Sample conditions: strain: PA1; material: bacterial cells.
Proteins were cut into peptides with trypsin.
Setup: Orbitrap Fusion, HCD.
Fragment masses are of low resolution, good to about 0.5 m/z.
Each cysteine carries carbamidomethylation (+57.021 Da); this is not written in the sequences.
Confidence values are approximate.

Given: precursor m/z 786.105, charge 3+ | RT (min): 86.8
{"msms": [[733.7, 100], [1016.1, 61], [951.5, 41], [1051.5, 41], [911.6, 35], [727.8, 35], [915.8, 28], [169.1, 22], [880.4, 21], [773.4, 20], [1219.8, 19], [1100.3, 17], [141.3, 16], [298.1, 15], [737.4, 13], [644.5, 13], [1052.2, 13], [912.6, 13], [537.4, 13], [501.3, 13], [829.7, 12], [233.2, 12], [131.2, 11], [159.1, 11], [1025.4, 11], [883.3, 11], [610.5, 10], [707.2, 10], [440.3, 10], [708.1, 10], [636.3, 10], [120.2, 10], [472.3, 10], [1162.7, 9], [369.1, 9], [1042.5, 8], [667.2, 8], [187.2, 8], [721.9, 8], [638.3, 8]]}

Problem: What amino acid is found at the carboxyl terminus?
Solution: Arginine, symbol R.

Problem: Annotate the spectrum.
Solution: 472.3 [y4], 644.5 [y6], 911.6 [y9], 1025.4 [y10], 1162.7 [y11], 1219.8 [y12], 610.5 [y12^2], 667.2 [y13^2], 773.4 [y15^2], 829.7 [y16^2], 880.4 [y17^2], 915.8 [y18^2], 951.5 [y19^2], 1016.1 [y20^2], 1051.5 [y21^2], 733.7 [y22^3], 159.1 [b2], 141.3 [b2-H2O], 131.2 [a2], 912.6 [y9 iso1]

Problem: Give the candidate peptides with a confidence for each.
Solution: SAPAEAATLLVIGHNPGLGDLALR 99%

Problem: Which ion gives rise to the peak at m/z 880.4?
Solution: The ion y17^2 accounts for m/z 880.4: the last 17 residues (TLLVIGHNPGLGDLALR), charge 2+.

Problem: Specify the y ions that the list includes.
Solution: y4, y6, y9, y10, y11, y12, y13, y15, y16, y17, y18, y19, y20, y21 and y22.